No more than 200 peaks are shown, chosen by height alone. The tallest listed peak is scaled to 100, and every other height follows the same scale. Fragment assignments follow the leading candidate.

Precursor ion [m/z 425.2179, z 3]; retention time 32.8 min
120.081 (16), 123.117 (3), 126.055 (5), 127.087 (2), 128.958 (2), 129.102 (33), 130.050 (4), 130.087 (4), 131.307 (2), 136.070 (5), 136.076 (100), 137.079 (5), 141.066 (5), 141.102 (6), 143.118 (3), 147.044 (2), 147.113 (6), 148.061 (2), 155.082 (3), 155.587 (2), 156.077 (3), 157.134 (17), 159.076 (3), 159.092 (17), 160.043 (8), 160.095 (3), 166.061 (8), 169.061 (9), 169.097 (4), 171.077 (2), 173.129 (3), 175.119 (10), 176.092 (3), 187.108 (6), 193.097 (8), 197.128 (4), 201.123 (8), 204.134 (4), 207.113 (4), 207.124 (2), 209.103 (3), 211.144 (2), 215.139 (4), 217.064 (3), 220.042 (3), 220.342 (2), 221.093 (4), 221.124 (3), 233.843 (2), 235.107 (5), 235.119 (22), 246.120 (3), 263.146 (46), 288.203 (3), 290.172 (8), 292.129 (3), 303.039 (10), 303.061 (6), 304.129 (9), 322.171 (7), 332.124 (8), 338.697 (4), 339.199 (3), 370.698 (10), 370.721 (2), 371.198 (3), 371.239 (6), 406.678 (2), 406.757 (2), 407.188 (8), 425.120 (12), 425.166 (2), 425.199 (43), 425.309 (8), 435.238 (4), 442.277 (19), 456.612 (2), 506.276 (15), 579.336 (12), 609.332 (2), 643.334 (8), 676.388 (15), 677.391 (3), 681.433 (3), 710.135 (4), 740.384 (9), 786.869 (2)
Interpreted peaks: 175.119 [y1]; 435.238 [y3]; 506.276 [y4]; 643.334 [y5]; 322.171 [y5++]; 740.384 [y6]; 370.698 [y6++]; 371.239 [y3-CH4SO]; 442.277 [y4-CH4SO]; 579.336 [y5-CH4SO]; 290.172 [y5-CH4SO++]; 676.388 [y6-CH4SO]; 338.697 [y6-CH4SO++]; 169.061 [b2-H2O]; 332.124 [b3-H2O]; 159.076 [a2]; 292.129 [GYA internal]; 136.076 [imm. Y]; 137.079 [imm. Y isotope]; 339.199 [y6-CH4SO++ isotope]; 371.198 [y6++ isotope]; 677.391 [y6-CH4SO isotope]
Suggested sequence: EGYALPHAIM[Oxidation]R [near certain]
Precursor mass error: +2.6 ppm
Explained intensity: 38%
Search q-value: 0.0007
Stretches of unproven order: E1-L5, I9-M10

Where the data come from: Material from Homo sapiens was analysed. Conditions of this sample: material: organoid conditioned medium; treatment: forskolin; dose: 10 µM; time: 24 h secretion after 5 days differentiation; extract: 10 kDa filtrate, endogenous peptides. Proteins were subjected to digestion with trypsin. Which instrument and fragmentation? Q Exactive HF and HCD.